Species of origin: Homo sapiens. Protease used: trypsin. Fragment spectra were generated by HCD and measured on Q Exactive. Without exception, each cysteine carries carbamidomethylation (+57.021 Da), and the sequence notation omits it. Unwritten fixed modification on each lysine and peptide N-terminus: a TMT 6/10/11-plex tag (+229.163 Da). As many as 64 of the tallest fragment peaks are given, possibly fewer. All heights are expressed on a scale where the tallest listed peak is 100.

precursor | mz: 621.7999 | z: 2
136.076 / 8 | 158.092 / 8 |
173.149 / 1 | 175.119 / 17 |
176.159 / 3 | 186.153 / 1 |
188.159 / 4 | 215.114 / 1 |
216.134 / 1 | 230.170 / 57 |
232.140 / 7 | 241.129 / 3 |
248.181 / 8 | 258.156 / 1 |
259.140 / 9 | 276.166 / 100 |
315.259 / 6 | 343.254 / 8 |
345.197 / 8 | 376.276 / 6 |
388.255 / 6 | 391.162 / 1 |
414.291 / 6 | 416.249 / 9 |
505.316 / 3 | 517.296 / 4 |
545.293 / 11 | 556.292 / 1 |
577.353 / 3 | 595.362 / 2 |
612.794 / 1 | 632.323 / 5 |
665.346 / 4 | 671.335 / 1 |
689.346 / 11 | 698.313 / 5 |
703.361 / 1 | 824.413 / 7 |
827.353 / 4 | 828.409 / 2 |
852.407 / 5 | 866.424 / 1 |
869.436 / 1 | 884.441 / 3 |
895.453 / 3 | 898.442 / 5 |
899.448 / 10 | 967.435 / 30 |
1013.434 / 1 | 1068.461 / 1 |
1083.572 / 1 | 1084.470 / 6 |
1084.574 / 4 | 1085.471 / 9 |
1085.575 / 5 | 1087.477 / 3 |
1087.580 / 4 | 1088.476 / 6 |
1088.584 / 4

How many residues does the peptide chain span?
8 residues in total.

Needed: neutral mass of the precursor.
1241.585 Da, i.e. (m/z − 1.00728) × 2.

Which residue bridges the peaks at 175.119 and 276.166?
Measured gap 101.047 versus residue mass 101.048: a match to threonine (T).

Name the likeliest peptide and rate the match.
{"WESGYN[Deamidated]TR": "99%"}

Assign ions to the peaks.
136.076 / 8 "imm. Y" | 158.092 / 8 "y1-NH3" |
173.149 / 1 "n/a" | 175.119 / 17 "y1" |
176.159 / 3 "n/a" | 186.153 / 1 "n/a" |
188.159 / 4 "n/a" | 215.114 / 1 "n/a" |
216.134 / 1 "n/a" | 230.170 / 57 "tag ion" |
232.140 / 7 "n/a" | 241.129 / 3 "n/a" |
248.181 / 8 "n/a" | 258.156 / 1 "y2-H2O" |
259.140 / 9 "y2-NH3" | 276.166 / 100 "y2" |
315.259 / 6 "n/a" | 343.254 / 8 "n/a" |
345.197 / 8 "n/a" | 376.276 / 6 "n/a" |
388.255 / 6 "a1" | 391.162 / 1 "n/a" |
414.291 / 6 "n/a" | 416.249 / 9 "b1" |
505.316 / 3 "n/a" | 517.296 / 4 "a2" |
545.293 / 11 "b2" | 556.292 / 1 "n/a" |
577.353 / 3 "n/a" | 595.362 / 2 "n/a" |
612.794 / 1 "parent-H2O++" | 632.323 / 5 "b3" |
665.346 / 4 "n/a" | 671.335 / 1 "b4-H2O" |
689.346 / 11 "b4" | 698.313 / 5 "y6" |
703.361 / 1 "n/a" | 824.413 / 7 "a5" |
827.353 / 4 "y7" | 828.409 / 2 "n/a" |
852.407 / 5 "b5" | 866.424 / 1 "n/a" |
869.436 / 1 "n/a" | 884.441 / 3 "n/a" |
895.453 / 3 "n/a" | 898.442 / 5 "n/a" |
899.448 / 10 "n/a" | 967.435 / 30 "b6" |
1013.434 / 1 "n/a" | 1068.461 / 1 "n/a" |
1083.572 / 1 "n/a" | 1084.470 / 6 "n/a" |
1084.574 / 4 "n/a" | 1085.471 / 9 "n/a" |
1085.575 / 5 "n/a" | 1087.477 / 3 "n/a" |
1087.580 / 4 "n/a" | 1088.476 / 6 "n/a" |
1088.584 / 4 "n/a"

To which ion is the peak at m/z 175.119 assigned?
The peak at m/z 175.119 belongs to y1, i.e. the last residue (R), charge 1+.